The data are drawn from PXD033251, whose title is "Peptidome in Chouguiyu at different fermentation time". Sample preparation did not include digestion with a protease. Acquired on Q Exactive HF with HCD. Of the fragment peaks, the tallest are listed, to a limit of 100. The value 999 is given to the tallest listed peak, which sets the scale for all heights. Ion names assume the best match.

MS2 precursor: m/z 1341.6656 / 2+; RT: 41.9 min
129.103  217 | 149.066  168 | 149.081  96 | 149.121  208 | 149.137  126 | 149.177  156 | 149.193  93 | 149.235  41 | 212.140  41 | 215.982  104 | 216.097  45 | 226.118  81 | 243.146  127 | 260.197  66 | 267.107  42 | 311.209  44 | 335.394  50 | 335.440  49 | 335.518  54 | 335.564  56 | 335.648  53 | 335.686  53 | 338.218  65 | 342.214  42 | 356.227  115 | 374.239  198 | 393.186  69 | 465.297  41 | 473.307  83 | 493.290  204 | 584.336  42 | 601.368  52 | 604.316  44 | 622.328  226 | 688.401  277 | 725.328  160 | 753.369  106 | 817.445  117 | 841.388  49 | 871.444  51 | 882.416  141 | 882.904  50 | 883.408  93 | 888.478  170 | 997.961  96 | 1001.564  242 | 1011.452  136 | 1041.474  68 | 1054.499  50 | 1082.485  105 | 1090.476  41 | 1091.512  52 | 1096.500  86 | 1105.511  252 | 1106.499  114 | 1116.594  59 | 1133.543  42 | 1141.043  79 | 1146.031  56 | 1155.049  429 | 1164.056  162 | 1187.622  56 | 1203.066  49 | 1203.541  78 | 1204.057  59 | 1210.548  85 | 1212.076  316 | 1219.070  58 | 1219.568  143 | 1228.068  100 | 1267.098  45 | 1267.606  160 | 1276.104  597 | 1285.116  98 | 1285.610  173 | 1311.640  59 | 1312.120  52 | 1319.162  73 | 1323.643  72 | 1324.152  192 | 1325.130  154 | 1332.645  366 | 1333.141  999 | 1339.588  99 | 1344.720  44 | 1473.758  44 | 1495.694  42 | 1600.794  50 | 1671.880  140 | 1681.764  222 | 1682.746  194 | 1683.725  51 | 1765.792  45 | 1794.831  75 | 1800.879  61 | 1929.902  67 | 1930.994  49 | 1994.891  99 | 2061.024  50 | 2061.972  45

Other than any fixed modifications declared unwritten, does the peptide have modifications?
No modification to report.

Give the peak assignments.
260.197 y2, 374.239 y3, 473.307 y4, 601.368 y5, 688.401 y6, 817.445 y7, 888.478 y8, 1001.564 y9, 1116.594 y10, 1187.622 y11, 1671.880 y15, 1800.879 y16, 2061.024 y18, 1164.056 y20^2, 1228.068 y21^2, 356.227 b3, 493.290 b4, 622.328 b5, 753.369 b6, 882.416 b7, 1011.452 b8, 1082.485 b9, 1210.548 b10, 1339.588 b11, 1495.694 b12, 1681.764 b14, 841.388 b14^2, 1794.831 b15, 1994.891 b17, 997.961 b17^2, 1041.474 b18^2, 1105.511 b19^2, 1155.049 b20^2, 1212.076 b21^2, 1276.104 b22^2, 584.336 y5-NH3, 871.444 y8-NH3, 1219.070 y21-H2O^2, 1219.568 y21-NH3^2, 338.218 b3-H2O, 604.316 b5-H2O, 1096.500 b19-H2O^2, 1146.031 b20-H2O^2, 1203.066 b21-H2O^2, 1203.541 b21-NH3^2, 1267.098 b22-H2O^2, 1267.606 b22-NH3^2, 1054.499 a9, 1332.645 precursor-H2O^2, 1333.141 precursor-NH3^2, 216.097 internal SQ, 243.146 internal NK, 267.107 internal HE, 342.214 internal VNK

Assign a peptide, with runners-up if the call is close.
KVQHEMEEAQERADIAESQVNKL [99%]

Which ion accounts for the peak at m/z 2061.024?
The peak at m/z 2061.024 is the ion y18, which here means the last 18 residues (MEEAQERADIAESQVNKL), charge 1+.

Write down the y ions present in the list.
y2, y3, y4, y5, y6, y7, y8, y9, y10, y11, y15, y16, y18, y20 and y21.

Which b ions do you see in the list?
b3, b4, b5, b6, b7, b8, b9, b10, b11, b12, b14, b15, b17, b18, b19, b20, b21 and b22.

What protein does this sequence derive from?
Fast skeletal muscle myosin heavy chain isoform 2 (G0YU49), residues 1901 to 1923 (other genes whose proteins hold it: 3).